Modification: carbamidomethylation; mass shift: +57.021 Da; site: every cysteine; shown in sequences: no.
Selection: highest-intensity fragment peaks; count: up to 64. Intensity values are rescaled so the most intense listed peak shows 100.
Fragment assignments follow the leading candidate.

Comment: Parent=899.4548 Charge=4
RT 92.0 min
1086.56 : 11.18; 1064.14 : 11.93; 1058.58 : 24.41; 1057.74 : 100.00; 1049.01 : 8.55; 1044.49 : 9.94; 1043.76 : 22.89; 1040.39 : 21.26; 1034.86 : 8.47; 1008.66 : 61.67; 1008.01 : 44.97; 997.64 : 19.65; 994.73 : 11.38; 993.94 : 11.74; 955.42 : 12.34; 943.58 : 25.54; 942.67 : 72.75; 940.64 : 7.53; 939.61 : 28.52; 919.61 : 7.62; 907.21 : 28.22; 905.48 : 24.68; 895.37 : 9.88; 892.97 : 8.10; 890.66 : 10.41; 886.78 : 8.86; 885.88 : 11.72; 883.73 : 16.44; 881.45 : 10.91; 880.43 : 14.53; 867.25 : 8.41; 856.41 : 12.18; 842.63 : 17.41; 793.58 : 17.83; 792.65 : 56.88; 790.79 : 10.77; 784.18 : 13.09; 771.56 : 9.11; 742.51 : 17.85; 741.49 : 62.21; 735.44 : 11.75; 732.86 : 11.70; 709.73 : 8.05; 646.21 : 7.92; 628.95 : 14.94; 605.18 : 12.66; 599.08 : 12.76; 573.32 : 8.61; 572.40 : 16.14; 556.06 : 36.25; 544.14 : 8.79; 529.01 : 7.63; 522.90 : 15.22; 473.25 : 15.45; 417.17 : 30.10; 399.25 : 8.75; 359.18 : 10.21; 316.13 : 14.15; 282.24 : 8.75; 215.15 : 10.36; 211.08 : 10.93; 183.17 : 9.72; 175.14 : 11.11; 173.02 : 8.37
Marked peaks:
| m/z | ion |
|---|---|
| 1057.74 | b20++ |
| 942.67 | b18++ |
| 741.49 | b7 |
| 792.65 | y7 |
| 1008.01 | b19++ |
| 939.61 | y8 |
| 907.21 | b17++ |
| 793.58 | y7 M+1 |
| 842.63 | b16++ |
| 572.40 | y5 |
| 473.25 | y4 |
| 856.41 | b8 |
| 735.44 | y6 |
| 1086.56 | y9 |
| 175.14 | y1 |
| 359.18 | y3 |
| 895.37 | prec-H2O++++ |
| 940.64 | y8 M+1 |
Best match: RGQIQGTDTRGNAQTVEAMVPLANM[Oxidation]FGYVNALR [0.99]
Calculated mass: 3593.7831 Da
Mass error: +1.9 ppm
Intensity explained: 44%
Bonds covered: 15 of 32
Source protein: Elongation factor G (fusA, A0A147J999)
Residues: 627-659
Precursor neutral mass: 3593.790 Da
Order taken from the database: R1-T7, T9-V16, P21-N24, A31-L32

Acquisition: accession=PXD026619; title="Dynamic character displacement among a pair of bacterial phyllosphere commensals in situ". Species in the dataset: Rhizobium sp. Leaf68 and Sphingomonas sp. Leaf257. Proteins were digested with trypsin. Peptides were fragmented with HCD and the spectra were recorded on Orbitrap Fusion. Fragment m/z values are accurate only to about 0.5.